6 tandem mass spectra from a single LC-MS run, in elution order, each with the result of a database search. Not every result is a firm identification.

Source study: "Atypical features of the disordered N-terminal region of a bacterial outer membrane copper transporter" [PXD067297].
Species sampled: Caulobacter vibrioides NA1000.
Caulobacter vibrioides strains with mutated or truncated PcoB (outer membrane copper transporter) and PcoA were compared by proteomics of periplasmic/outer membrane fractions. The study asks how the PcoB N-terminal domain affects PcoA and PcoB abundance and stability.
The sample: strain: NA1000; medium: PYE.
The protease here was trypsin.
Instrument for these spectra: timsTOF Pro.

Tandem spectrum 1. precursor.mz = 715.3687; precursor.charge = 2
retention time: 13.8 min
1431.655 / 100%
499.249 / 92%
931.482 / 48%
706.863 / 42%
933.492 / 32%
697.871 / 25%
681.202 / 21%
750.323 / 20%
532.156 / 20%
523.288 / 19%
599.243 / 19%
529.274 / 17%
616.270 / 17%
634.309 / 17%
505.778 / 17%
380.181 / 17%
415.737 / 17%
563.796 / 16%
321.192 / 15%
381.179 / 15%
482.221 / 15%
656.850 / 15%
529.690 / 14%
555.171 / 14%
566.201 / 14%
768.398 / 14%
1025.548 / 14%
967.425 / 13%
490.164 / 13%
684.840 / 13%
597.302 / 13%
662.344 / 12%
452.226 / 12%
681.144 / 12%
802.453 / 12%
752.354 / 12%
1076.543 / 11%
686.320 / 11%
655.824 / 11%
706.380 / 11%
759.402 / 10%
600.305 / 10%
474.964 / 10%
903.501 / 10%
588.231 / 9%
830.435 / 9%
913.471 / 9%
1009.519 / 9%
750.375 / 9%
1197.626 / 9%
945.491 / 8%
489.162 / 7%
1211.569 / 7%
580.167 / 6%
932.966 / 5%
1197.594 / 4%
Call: TTTTTRPATPPANT, very likely
From protein: Cell division protein DipM (dipM, A0A0H3C9Q9)
Residues whose order the peaks leave open: T5-R6, P10-T14
Annotated peaks: 482.221 (y5-NH3) | 499.249 (y5) | 563.796 (y11++) | 600.305 (y6) | 662.344 (b6) | 706.863 (prec-NH3++) | 750.375 (y8-H2O) | 759.402 (b7) | 768.398 (y8) | 830.435 (b8) | 913.471 (b9-H2O) | 931.482 (b9) | 1025.548 (y10)

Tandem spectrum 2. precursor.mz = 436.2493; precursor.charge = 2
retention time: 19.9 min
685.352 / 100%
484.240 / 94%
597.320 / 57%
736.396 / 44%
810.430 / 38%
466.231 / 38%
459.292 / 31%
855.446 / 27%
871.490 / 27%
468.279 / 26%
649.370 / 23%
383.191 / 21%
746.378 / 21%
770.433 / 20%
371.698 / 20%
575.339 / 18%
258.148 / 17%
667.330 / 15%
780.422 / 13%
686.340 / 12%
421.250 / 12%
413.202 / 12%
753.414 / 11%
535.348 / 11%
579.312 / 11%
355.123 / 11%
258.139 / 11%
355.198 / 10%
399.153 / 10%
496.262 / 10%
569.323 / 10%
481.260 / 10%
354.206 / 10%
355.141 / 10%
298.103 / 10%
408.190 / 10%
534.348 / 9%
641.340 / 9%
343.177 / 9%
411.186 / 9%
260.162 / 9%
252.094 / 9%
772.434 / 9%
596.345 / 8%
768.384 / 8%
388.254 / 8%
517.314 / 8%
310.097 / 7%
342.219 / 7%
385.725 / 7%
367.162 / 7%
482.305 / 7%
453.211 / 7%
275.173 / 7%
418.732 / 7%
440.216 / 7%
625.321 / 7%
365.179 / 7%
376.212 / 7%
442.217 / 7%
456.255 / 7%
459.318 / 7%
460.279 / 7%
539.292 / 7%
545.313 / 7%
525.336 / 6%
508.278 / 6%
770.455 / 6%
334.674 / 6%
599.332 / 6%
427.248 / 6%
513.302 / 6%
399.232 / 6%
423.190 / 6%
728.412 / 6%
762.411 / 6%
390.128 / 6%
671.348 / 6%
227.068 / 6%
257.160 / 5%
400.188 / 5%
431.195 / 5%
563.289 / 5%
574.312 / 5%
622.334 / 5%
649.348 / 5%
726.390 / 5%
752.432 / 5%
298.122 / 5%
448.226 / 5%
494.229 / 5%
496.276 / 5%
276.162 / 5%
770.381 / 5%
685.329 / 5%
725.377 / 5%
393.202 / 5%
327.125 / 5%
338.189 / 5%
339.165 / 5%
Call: TLT(-18.01)DAIQK, likely; else TLTD(-18.01)AIQK, long shot; else T(-18.01)LTDAIQK, long shot
From protein: Fasciclin domain cell surface protein (CCNA_00419, A0A0H3C6U7)
Annotated peaks under the best match: 257.160 (y2-H2O) | 258.148 (y2-NH3) | 275.173 (y2) | 383.191 (internal LT(-18.01)DA) | 385.725 (y7++) | 388.254 (y3) | 413.202 (b4) | 427.248 (prec-H2O++) | 459.292 (y4) | 466.231 (b5-H2O) | 484.240 (b5) | 574.312 (y5) | 579.312 (b6-H2O) | 597.320 (b6) | 725.377 (b7) | 752.432 (y7-H2O) | 753.414 (y7-NH3) | 770.433 (y7) | 871.490 (prec)

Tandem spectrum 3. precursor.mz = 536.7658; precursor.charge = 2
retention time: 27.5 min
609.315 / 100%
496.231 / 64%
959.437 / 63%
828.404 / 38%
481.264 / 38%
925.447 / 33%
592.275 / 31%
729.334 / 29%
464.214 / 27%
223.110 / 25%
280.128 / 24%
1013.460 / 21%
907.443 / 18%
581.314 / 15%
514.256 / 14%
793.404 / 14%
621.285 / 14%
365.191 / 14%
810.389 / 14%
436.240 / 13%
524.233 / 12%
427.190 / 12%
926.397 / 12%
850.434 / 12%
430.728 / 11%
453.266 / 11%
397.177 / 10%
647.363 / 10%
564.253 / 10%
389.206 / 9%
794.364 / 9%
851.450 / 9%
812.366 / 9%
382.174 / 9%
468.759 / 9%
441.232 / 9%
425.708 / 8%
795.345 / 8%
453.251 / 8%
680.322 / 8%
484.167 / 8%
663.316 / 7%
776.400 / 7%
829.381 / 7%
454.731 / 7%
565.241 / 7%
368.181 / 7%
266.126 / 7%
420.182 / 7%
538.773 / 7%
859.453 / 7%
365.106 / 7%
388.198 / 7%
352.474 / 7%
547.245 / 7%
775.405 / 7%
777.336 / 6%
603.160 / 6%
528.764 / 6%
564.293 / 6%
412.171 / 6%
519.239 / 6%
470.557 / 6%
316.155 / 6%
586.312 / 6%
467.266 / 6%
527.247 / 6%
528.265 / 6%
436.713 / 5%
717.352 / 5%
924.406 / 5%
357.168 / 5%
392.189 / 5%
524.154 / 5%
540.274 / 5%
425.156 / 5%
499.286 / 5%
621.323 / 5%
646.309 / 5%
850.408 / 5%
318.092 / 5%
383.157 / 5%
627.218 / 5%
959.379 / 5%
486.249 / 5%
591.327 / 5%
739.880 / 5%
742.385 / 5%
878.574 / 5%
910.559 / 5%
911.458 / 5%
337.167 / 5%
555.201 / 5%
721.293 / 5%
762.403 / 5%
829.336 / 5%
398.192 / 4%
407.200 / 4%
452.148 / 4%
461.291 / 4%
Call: IMVHQPSGGF, near certain
From protein: ATP-dependent Clp protease proteolytic subunit (clpP, B8GX16)
Residues whose order the peaks leave open: P6-S7
Annotated peaks: 223.110 (y2) | 280.128 (y3) | 365.191 (internal VHQ) | 388.198 (b7-H2O++) | 425.708 (b8++) | 453.266 (a4) | 464.214 (y5) | 481.264 (b4) | 496.231 (internal MVHQ) | 592.275 (y6) | 609.315 (b5) | 729.334 (y7) | 775.405 (b7-H2O) | 793.404 (b7) | 810.389 (y8-H2O) | 828.404 (y8) | 850.434 (b8) | 907.443 (b9) | 959.437 (y9)

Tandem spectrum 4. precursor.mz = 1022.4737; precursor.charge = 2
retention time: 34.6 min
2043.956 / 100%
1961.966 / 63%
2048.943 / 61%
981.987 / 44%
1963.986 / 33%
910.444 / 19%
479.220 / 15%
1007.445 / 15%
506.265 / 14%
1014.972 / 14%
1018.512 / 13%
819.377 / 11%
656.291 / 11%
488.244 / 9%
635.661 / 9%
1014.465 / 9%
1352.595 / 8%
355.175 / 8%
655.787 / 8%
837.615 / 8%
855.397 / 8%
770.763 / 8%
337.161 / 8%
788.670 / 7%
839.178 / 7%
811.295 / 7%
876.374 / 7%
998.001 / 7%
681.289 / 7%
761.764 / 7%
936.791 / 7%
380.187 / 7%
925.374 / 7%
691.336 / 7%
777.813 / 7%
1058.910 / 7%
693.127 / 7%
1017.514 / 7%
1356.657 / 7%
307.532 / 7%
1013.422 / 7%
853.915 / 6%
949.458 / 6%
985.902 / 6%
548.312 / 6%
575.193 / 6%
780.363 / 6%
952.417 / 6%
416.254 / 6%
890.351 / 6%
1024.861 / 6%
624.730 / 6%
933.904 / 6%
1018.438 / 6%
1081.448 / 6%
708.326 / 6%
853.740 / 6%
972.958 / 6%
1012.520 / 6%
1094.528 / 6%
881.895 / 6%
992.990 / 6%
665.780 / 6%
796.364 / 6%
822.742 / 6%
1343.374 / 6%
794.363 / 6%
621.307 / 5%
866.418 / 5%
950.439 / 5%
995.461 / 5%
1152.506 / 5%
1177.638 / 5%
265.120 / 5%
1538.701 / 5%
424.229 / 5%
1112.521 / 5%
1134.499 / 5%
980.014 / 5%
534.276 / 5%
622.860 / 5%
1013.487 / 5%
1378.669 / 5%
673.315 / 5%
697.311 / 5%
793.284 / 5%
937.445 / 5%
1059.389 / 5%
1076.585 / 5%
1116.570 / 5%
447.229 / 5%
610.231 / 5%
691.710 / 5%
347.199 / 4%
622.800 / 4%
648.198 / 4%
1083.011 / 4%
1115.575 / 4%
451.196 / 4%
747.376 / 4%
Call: TYAAVNASGN(+0.98)PSYVDGFGPR, long shot; else TYAAVN(+0.98)ASGNPSYVDGFGPR, long shot
Annotated peaks under the best match: 265.120 (b2) | 488.244 (b5-H2O) | 506.265 (b5) | 691.336 (b7) | 747.376 (y7) | 819.377 (y16++) | 881.895 (y18-NH3++) | 910.444 (y8) | 950.439 (b10) | 1013.487 (prec-H2O++) | 1094.528 (y10) | 1134.499 (b12) | 1538.701 (y15) | 2043.956 (prec)

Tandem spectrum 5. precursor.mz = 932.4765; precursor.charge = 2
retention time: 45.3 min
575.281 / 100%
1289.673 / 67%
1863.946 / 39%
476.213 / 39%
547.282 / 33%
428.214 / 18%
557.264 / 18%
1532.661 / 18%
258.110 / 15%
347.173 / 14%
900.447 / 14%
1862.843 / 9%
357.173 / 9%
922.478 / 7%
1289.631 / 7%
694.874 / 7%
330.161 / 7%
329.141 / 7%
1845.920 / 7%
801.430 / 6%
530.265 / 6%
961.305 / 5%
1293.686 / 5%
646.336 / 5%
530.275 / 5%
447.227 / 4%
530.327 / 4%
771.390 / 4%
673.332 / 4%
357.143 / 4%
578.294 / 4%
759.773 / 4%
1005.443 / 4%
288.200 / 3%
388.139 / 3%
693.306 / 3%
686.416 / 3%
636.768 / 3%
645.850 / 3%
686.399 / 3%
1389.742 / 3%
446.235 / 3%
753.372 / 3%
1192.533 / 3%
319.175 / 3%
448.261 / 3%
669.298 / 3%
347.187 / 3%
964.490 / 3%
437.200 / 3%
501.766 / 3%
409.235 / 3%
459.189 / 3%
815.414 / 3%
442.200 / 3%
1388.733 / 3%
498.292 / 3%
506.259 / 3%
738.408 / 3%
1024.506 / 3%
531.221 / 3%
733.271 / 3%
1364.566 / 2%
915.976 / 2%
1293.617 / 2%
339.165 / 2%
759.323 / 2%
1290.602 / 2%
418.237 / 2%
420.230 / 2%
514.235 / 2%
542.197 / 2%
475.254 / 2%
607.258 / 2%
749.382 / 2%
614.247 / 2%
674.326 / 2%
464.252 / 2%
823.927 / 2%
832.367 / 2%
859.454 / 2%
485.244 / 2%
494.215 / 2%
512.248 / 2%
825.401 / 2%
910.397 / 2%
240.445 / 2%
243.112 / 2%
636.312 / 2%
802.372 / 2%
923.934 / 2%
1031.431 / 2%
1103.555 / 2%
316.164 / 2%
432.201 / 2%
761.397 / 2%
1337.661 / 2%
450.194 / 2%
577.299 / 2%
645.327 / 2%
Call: FAQEVPEVYDGVIEIR, likely
Annotated peaks: 258.110 (internal QE) | 288.200 (y2) | 319.175 (a3) | 347.173 (b3) | 428.214 (internal AQEV) | 459.189 (b4-NH3) | 476.213 (b4) | 530.327 (y4) | 547.282 (a5) | 557.264 (b5-H2O) | 575.281 (b5) | 686.416 (y6) | 694.874 (y12++) | 900.447 (b8) | 1289.673 (y11) | 1388.733 (y12) | 1389.742 (y12 iso1) | 1863.946 (prec)

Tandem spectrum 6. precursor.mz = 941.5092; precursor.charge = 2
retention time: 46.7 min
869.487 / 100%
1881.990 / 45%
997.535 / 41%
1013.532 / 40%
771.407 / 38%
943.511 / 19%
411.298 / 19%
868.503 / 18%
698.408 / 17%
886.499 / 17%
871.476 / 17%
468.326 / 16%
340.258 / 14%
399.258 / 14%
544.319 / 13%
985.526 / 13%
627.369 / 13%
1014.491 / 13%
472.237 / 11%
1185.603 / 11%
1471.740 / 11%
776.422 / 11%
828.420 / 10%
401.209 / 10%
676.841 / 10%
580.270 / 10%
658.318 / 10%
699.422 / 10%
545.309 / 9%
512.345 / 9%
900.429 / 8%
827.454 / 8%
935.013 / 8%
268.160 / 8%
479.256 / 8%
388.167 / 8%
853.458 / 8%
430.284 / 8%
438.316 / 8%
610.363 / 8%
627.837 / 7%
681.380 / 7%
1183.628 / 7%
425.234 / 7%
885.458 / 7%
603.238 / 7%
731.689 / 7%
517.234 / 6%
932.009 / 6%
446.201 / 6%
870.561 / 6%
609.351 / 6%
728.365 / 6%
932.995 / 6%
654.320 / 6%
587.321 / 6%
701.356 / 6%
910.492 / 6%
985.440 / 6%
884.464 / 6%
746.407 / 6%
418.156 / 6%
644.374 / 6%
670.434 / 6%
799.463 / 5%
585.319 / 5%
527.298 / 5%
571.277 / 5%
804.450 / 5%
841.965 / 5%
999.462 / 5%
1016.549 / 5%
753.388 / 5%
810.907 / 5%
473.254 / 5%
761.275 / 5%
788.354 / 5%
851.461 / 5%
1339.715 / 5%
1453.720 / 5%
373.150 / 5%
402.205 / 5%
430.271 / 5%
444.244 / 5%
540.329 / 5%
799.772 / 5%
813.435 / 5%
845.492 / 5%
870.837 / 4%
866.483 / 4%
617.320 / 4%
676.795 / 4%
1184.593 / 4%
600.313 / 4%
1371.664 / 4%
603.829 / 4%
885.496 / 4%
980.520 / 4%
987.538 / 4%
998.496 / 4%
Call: ILLATDAWEPQVN(+0.98)GVVR, toss-up; else ILLATDAWEPQVNGVVR selected as M+1, long shot; else ILLATDAWEPQ(+0.98)VNGVVR, long shot
Annotated peaks under the best match: 340.258 (b3) | 373.150 (internal DAW) | 399.258 (internal LLAT) | 411.298 (b4) | 430.271 (y4) | 512.345 (b5) | 545.309 (y5) | 609.351 (b6-H2O) | 627.369 (b6) | 644.374 (y6) | 676.841 (y12-H2O++) | 698.408 (b7) | 828.420 (y15++) | 866.483 (b8-H2O) | 869.487 (y8) | 932.995 (prec-NH3++) | 980.520 (y9-H2O) | 1013.532 (b9) | 1184.593 (y10) | 1453.720 (y13-H2O) | 1471.740 (y13)